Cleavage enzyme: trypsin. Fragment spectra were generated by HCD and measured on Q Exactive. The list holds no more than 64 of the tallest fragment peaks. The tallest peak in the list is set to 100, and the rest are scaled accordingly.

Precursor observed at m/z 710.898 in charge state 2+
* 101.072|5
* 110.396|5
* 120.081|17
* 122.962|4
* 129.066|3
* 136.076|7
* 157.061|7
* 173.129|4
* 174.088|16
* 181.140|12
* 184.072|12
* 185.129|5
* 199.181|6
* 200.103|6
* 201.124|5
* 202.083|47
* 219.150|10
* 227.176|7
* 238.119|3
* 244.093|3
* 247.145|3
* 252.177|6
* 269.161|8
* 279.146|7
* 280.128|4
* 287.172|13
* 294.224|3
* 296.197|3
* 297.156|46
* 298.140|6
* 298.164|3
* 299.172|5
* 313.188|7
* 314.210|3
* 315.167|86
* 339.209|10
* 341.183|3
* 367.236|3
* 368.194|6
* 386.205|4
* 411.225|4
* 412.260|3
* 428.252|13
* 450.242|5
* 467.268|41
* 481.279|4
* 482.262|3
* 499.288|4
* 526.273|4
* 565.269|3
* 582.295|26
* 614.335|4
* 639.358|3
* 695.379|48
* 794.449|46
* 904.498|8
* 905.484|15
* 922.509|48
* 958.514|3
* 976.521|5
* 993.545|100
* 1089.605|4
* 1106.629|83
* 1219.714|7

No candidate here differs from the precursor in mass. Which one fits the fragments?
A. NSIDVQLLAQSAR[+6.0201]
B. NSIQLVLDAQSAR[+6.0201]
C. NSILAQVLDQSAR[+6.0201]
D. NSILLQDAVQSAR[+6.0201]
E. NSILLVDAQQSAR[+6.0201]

Selected: C, NSILAQVLDQSAR[+6.0201].

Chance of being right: 0.99
Interpreted peaks:
181.140  y1
252.177  y2
339.209  y3
467.268  y4
582.295  y5
695.379  y6
794.449  y7
922.509  y8
993.545  y9
1106.629  y10
1219.714  y11
202.083  b2
315.167  b3
428.252  b4
499.288  b5
450.242  y4-NH3
565.269  y5-NH3
904.498  y8-H2O
905.484  y8-NH3
976.521  y9-NH3
1089.605  y10-NH3
184.072  b2-H2O
297.156  b3-H2O
298.140  b3-NH3
411.225  b4-NH3
481.279  b5-H2O
482.262  b5-NH3
174.088  a2
287.172  a3
173.129  int. SI-CO
185.129  int. LA
199.181  int. IL-CO
200.103  int. AQ
201.124  int. SI
227.176  int. IL
244.093  int. DQ
296.197  int. SIL-H2O
299.172  int. AQV
313.188  int. LAQ
314.210  int. SIL
412.260  int. LAQV
101.072  Q immonium